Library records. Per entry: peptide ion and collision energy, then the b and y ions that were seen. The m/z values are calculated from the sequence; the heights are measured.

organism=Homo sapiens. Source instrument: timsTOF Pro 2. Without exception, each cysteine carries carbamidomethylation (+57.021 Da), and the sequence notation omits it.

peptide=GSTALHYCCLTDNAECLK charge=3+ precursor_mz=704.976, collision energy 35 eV
<peaks>
420.2275[66] <y3>
430.2296[69] <b5>
532.2581[61] <y9++>
549.2701[83] <y4>
582.2523[100] <b10++>
620.3073[68] <y5>
734.3502[51] <y6>
849.3771[46] <y7>
890.3825[85] <b8>
898.8918[54] <y14++>
934.4104[68] <y15++>
950.4247[57] <y8>
984.9343[68] <y16++>
1050.4132[65] <b9>
1063.5088[11] <y9>
1163.4972[10] <b10>
1546.6334[32] <y12>
</peaks>

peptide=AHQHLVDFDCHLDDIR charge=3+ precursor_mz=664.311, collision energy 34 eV
<peaks>
288.2030[70] <y2>
337.1619[60] <b3>
384.7036[100] <y6++>
464.7189[95] <y7++>
474.2208[33] <b4>
518.2569[39] <y4>
522.2324[77] <y8++>
587.3049[94] <b5>
595.7666[47] <y9++>
631.3409[91] <y5>
653.2800[62] <y10++>
680.7962[58] <b11++>
686.3733[52] <b6>
702.8143[66] <y11++>
737.3383[66] <b12++>
759.3563[59] <y12++>
768.3999[44] <y6>
801.4002[38] <b7>
827.8857[76] <y13++>
852.3652[99] <b14++>
891.9150[46] <y14++>
928.4305[40] <y7>
948.4686[52] <b8>
1043.4575[39] <y8>
1063.4956[59] <b9>
1190.5259[32] <y9>
1223.5262[84] <b10>
1305.5529[68] <y10>
1404.6212[24] <y11>
</peaks>

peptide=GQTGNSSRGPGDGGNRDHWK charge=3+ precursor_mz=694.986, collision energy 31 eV
<peaks>
287.1350[58] <b3>
333.1921[47] <y2>
470.2510[25] <y3>
485.2361[100] <y8++>
807.3542[34] <b17++>
870.4015[53] <y16++>
875.8837[65] <b18++>
912.4435[17] <y7>
949.4360[51] <y18++>
1114.4872[29] <b12>
</peaks>

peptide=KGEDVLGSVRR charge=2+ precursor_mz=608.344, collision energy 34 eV
<peaks>
315.1663[40] <b3>
430.1932[45] <b4>
430.2885[11] <y3>
529.2617[55] <b5>
574.3420[28] <y5>
642.3457[22] <b6>
687.4260[37] <y6>
786.4944[100] <y7>
901.5214[35] <y8>
1041.5687[38] <b10>
1087.5854[30] <y10>
</peaks>

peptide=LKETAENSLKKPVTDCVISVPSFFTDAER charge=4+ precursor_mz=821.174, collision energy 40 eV
<peaks>
296.1403[59] <y5++>
371.2289[24] <b3>
375.1987[60] <y3>
535.2511[74] <y9++>
543.3137[62] <b5>
591.2733[31] <y5>
672.3563[22] <b6>
738.3417[47] <y6>
770.4407[85] <b14++>
786.3992[60] <b7>
827.9542[70] <b15++>
885.4101[61] <y7>
957.5037[89] <b17++>
972.4421[73] <y8>
1014.0457[94] <b18++>
1057.5618[77] <b19++>
1069.4949[100] <y9>
1107.0959[89] <b20++>
1114.6102[51] <b10>
1168.5634[58] <y10>
1255.5953[72] <y11>
</peaks>